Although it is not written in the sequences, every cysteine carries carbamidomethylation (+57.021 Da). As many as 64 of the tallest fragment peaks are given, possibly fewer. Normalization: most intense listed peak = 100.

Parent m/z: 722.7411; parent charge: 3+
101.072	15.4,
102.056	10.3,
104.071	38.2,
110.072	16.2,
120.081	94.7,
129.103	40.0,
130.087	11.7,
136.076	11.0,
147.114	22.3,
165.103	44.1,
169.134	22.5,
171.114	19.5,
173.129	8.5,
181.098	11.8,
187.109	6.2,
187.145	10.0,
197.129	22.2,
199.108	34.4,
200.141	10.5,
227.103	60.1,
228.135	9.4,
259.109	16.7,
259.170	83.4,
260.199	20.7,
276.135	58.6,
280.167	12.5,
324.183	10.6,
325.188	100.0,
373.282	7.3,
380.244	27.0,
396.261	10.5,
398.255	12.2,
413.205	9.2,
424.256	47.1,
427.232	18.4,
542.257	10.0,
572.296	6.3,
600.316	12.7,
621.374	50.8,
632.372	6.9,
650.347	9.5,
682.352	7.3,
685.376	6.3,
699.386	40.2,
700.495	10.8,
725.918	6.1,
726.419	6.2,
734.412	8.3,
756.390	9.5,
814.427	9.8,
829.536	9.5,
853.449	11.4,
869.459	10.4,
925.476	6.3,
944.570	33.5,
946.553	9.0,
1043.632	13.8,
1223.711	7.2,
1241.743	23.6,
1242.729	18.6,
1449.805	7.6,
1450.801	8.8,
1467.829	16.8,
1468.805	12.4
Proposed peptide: FQPVQVPEPTVDETILILK
Confidence in the match: 0.99
Mods: none
Calculated monoisotopic mass: 2165.1984 Da
Error: +1.4 ppm
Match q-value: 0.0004
Neutral mass: 2165.201 Da
Order taken from the database: F1-Q2, P3-Q5, P7-E8, P9-T10, T14-L16
Annotated peaks:
325.188,internal-QPV
120.081,Imm-F
276.135,b2
621.374,y11++
424.256,internal-PVQV
699.386,b6
129.103,y1-H2O
944.570,y8
1241.743,y11
147.114,y1
260.199,y2
1467.829,y13
259.109,b2-NH3
101.072,Imm-Q
1043.632,y9
600.316,b5
130.087,y1-NH3
700.495,y6
102.056,Imm-E
187.145,y3++
829.536,y7
413.205,internal-PTVD
1450.801,y13-NH3
734.412,y13++
1449.805,y13-H2O
373.282,y3
682.352,b6-NH3
1223.711,y11-H2O
925.476,b8
726.419,y13-NH3++ 13C
725.918,y13-NH3++

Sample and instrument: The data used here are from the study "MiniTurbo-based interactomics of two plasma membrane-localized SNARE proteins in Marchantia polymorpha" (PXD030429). The sample was sourced from Marchantia polymorpha. Proteins were subjected to digestion with trypsin. Spectra were acquired by HCD fragmentation; the instrument was Q Exactive.